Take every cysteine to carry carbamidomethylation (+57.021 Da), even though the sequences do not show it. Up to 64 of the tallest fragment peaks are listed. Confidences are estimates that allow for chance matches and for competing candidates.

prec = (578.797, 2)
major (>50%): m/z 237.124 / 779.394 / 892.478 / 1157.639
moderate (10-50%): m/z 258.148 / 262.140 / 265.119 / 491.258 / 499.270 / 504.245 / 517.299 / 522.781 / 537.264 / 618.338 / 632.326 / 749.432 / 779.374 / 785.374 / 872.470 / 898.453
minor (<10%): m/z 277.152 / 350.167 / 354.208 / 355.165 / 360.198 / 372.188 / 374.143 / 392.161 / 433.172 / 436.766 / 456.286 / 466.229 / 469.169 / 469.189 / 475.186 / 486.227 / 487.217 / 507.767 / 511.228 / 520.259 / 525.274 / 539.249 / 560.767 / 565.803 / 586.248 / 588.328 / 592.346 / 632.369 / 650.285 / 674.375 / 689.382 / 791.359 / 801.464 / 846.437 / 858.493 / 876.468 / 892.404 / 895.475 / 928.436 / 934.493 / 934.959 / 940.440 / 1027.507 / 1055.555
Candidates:
1. TYLFDQLEK (99%)
Matched intensity: 43% | Bonds covered: 4 of 8 | Order not shown by the fragments: T1-Y2, Q6-K9
Marked peaks: 779.394 y6, 892.478 y7, 237.124 a2, 632.326 y5, 504.245 int LFDQ, 265.119 b2, 258.148 y2-H2O, 517.299 y4, 539.249 int YLFD, 525.274 b4

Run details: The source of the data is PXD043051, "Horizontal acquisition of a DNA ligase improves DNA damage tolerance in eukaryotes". Organism(s): Adineta vaga. The peptides come from proteins digested with trypsin. Source instrument: timsTOF Pro.